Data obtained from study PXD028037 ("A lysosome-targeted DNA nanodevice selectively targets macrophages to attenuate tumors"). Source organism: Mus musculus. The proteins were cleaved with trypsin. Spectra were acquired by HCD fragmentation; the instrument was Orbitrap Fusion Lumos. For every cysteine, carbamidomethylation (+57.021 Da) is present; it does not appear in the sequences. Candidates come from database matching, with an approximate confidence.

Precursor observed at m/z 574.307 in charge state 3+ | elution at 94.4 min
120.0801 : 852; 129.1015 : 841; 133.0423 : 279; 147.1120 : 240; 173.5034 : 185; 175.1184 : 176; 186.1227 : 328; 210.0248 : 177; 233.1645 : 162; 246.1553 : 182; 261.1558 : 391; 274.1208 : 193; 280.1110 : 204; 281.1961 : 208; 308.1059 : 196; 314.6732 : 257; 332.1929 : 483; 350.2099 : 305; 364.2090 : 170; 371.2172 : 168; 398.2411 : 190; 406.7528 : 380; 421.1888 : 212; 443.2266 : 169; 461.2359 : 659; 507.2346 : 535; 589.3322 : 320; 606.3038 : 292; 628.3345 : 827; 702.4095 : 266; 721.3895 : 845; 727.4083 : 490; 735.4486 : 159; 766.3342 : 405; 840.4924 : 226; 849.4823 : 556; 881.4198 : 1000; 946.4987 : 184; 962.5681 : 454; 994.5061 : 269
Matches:
#1 KKQQDVLCFLEANK: confident, 99%
Modified residues: only the fixed ones; Formula: C75H125N21O23S; Monoisotopic mass: 1719.8978 Da; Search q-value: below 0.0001
Fragment matches:
- immonium F, 120.0801
- b2²⁺, 129.1015
- immonium C(cam), 133.0423
- y1, 147.1120
- y2, 261.1558
- LC internal, 274.1208
- CF-CO internal, 280.1110
- CF internal, 308.1059
- b5²⁺, 314.6732
- y3, 332.1929
- b6²⁺, 364.2090
- LCF internal, 421.1888
- y4-H2O, 443.2266
- y4, 461.2359
- b5, 628.3345
- y6, 721.3895
- b6, 727.4083
- b7, 840.4924
- y7, 881.4198
- y8, 994.5061